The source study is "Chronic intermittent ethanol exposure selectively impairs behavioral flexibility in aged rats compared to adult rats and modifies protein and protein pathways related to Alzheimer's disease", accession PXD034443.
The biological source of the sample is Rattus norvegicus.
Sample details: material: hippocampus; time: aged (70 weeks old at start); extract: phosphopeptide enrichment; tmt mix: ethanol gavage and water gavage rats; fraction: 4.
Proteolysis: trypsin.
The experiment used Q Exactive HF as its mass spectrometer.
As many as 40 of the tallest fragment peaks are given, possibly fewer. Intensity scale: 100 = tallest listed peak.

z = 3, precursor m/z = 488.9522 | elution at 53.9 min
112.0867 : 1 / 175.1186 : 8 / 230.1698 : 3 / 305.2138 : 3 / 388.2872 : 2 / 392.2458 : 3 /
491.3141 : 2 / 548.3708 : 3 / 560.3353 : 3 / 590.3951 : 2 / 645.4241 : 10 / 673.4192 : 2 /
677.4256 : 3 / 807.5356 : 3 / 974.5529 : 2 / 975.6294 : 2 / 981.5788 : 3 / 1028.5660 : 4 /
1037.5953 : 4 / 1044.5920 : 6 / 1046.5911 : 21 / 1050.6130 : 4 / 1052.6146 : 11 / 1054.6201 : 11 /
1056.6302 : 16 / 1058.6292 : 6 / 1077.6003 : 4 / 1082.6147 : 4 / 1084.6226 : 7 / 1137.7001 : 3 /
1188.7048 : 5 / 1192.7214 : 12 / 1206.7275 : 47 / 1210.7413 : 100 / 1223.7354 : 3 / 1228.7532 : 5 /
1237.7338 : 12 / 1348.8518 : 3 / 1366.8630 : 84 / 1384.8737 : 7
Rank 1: [TMTpro]-SVS[Phospho]LSK[TMTpro]R (probable)
Molecular formula: C48[13C]14H112N13[15N]4O20P | Precursor mass error: -0.7 ppm | Matched intensity: 7% | Cleavages seen: 4 of 6 | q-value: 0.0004 | Measured neutral mass: 1463.835 Da | Stretches of unproven order: L4-K6
Fragment assignments: 175.1186 (y1), 560.3353 (b3-H3PO4), 807.5356 (y4), 392.2458 (b1), 677.4256 (y3-NH3), 305.2138 (whole tag), 673.4192 (b4-H3PO4), 491.3141 (b2), 975.6294 (y6-H3PO4), 590.3951 (y2-NH3), 112.0867 (imm R-NH3)